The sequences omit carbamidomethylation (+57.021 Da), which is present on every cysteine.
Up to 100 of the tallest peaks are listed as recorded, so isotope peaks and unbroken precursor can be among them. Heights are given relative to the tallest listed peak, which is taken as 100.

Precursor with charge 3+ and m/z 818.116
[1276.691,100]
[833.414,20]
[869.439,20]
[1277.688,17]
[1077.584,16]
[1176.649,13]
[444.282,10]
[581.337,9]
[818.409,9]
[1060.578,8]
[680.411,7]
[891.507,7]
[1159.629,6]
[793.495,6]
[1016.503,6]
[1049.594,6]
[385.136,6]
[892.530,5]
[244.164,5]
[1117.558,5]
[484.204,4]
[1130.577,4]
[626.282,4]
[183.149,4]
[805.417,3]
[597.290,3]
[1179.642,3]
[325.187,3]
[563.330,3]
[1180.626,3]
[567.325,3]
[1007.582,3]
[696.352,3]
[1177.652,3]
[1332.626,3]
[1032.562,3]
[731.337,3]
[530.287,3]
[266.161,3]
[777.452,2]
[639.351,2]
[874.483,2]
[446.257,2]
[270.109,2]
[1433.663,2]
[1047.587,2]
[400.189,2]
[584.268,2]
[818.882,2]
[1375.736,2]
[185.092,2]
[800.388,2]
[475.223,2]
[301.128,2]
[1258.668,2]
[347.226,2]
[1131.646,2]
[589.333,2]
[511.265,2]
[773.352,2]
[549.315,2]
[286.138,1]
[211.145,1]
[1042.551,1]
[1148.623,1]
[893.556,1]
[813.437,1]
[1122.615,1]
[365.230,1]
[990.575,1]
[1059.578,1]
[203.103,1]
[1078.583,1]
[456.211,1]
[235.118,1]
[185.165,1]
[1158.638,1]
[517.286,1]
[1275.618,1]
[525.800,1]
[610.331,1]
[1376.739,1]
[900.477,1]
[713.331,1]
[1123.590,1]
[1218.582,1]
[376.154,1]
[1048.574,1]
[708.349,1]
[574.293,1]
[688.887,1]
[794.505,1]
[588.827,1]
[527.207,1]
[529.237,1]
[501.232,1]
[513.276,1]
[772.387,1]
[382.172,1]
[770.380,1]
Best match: HKVTTPINWVPGDDVIVHPSIK
Confidence in the match: 99%
Chemical formula: C113H178N30O31
Monoisotopic mass: 2451.3274 Da
Cleavages seen: 15 of 21
Protein match: Thioredoxin domain-containing protein (SMACR_07435, A0A8S8ZLW2)
Position in protein: 177-198
Organism: Sordaria macrospora
Observed mass: 2451.326 Da
Fragment annotation:
m/z 183.149: internal PI-CO
m/z 185.092: internal PS
m/z 203.103: internal TT
m/z 211.145: internal PI
m/z 235.118: internal HP
m/z 266.161: b_2
m/z 270.109: internal PGD
m/z 301.128: internal NW
m/z 325.187: internal PIN
m/z 347.226: y_3
m/z 365.230: b_3
m/z 385.136: internal PGDD
m/z 444.282: y_4
m/z 446.257: b_8^2
m/z 484.204: internal PGDDV
m/z 511.265: internal PINW
m/z 530.287: b_9-H2O^2
m/z 549.315: b_5-H2O
m/z 563.330: y_5-H2O
m/z 567.325: b_5
m/z 581.337: y_5
m/z 588.827: b_10^2
m/z 597.290: internal PGDDVI
m/z 610.331: internal PINWV
m/z 680.411: y_6
m/z 772.387: b_14-NH3^2
m/z 777.452: b_7
m/z 793.495: y_7
m/z 794.505: y_7+i
m/z 874.483: b_8-NH3
m/z 891.507: b_8
m/z 990.575: y_9-NH3
m/z 1007.582: y_9
m/z 1049.594: a_9
m/z 1059.578: b_9-H2O
m/z 1077.584: b_9
m/z 1078.583: b_9+i
m/z 1122.615: y_10
m/z 1158.638: b_10-H2O
m/z 1159.629: b_10-NH3
m/z 1176.649: b_10
m/z 1177.652: b_10+i
m/z 1179.642: y_11
m/z 1258.668: y_12-H2O
m/z 1276.691: y_12
m/z 1277.688: y_12+i

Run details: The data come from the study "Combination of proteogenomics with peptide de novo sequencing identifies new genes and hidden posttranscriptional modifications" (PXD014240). In terms of species, the sample is from Sordaria macrospora. Experimental condition: strain: R19027 (wild type); genotype: wild type; genome: PRJNA391581; material: mycelium; time: 7 days; medium: BMM liquid medium; method: trypsin digestion, pH 8. Digested with trypsin.